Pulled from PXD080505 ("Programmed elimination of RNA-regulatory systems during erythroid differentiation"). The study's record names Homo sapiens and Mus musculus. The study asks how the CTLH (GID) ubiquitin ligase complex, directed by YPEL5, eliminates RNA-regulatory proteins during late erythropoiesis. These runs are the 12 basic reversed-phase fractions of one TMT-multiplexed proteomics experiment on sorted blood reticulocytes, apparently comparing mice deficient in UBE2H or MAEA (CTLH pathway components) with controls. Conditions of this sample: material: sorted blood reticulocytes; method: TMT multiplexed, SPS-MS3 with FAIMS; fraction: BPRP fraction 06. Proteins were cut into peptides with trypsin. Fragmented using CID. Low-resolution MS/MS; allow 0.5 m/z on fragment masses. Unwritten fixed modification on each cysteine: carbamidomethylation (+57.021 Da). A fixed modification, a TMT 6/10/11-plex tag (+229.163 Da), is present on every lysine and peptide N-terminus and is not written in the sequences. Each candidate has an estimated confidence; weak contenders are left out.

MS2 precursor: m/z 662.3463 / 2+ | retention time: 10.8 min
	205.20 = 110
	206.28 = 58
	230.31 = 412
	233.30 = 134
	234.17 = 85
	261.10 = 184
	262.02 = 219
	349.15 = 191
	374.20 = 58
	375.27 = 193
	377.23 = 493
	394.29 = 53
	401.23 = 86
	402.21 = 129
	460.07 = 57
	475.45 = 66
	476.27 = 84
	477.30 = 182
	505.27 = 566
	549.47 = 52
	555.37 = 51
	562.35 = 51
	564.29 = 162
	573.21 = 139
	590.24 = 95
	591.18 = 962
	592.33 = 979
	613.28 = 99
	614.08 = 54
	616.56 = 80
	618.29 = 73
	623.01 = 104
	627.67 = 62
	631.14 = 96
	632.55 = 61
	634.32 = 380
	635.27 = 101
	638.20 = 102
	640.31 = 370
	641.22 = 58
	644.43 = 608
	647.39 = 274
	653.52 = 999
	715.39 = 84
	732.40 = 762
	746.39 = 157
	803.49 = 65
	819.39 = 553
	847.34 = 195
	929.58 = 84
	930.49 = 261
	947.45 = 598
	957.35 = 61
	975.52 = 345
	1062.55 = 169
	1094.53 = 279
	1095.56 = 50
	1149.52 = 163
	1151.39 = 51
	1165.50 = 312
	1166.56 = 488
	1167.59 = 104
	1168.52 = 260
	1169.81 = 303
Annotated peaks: 262.02 [y2], 349.15 [y3], 377.23 [b1], 401.23 [y8-H2O^2+], 477.30 [a2 or y4], 505.27 [b2], 564.29 [a3], 592.33 [b3], 618.29 [y6-NH3], 635.27 [y6], 653.52 [prec-H2O^2+], 715.39 [y7-NH3], 732.40 [y7], 746.39 [b5], 819.39 [y8], 847.34 [b6], 930.49 [y9-NH3], 947.45 [y9], 957.35 [b7-H2O], 975.52 [b7], 1062.55 [b8], 1149.52 [b9]
Proposed sequence: FQSPGTQSSR
Reliability: 0.99
Other candidates: n/a
Elemental formula: C53[13C]4H91N16[15N]O19
Monoisotopic mass: 1322.6782 Da
Error: -0.1 ppm
Bonds covered: 9 of 9
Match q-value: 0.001
Precursor neutral mass: 1322.678 Da